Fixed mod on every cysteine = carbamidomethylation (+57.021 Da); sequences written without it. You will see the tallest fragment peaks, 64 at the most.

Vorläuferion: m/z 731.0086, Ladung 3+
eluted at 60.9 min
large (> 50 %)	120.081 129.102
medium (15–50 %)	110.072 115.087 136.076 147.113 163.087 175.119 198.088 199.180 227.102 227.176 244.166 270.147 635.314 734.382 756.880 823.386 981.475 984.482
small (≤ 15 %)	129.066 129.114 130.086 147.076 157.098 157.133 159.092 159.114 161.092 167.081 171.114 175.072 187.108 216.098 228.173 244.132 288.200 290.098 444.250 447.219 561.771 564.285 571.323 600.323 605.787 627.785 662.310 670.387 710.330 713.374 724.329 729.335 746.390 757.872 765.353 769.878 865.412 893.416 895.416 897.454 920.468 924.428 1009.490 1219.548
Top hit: VKDSTEYTGPESYVAEM[Oxidation]IR (almost certain)
PTMs: oxidation on M17
Calculated monoisotopic mass: 2190.0151 Da
Share of listed intensity explained: 25%
From protein: Inositol 1,4,5-trisphosphate-gated calcium channel ITPR1 (Itpr1, P11881)
Residues: 2649-2667
Order not shown by the fragments: V1-K2, D3-Y7, P10-E11, E16-M17
Fragment matches:
129.11 → imm R
136.08 → imm Y
175.12 → y(1)
228.17 → b(2)
288.20 → y(2)
564.29 → y(4)
571.32 → y(5)-CH4SO
605.79 → y(10)++
635.31 → y(5)
670.39 → y(6)-CH4SO
729.34 → b(13)++
734.38 → y(6)
823.39 → b(7)
897.45 → y(7)
924.43 → b(8)
984.48 → y(8)

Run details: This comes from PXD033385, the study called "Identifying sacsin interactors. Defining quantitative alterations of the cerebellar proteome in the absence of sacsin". Species in the dataset: Homo sapiens and Mus musculus. The sample: strain: C57BL/6; material: cerebellum; genotype: wild type; extract: whole tissue lysate (8 M urea); method: Orbitrap Exploris 480. The digest was prepared with trypsin. How were the ions fragmented? By HCD.